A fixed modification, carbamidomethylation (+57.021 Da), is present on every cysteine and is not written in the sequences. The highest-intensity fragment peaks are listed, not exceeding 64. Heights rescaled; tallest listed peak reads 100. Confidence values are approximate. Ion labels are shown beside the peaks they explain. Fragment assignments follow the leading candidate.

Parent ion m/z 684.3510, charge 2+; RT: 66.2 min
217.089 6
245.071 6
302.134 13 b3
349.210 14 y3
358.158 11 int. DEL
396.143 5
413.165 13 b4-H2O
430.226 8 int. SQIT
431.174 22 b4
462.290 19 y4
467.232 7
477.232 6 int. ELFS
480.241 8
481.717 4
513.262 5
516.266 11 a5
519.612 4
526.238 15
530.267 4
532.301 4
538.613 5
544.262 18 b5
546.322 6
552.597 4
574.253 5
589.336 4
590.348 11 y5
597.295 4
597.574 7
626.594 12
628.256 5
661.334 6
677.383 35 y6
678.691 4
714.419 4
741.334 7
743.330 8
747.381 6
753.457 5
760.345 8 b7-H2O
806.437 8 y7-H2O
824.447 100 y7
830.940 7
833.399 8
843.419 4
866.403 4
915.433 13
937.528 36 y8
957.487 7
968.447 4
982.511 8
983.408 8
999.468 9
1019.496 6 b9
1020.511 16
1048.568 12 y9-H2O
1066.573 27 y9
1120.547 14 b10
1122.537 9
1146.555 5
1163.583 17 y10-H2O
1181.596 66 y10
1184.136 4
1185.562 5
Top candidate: SVDELFSQITTK
Match confidence: 99%
Monoisotopic mass: 1366.6980 Da
Error: -7.7 ppm
Matched intensity: 63%
Neutral mass: 1366.687 Da
Residues the ladder does not order: S1-V2, T11-K12

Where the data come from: The peptides result from digestion with trypsin. The peptides were measured on timsTOF Pro.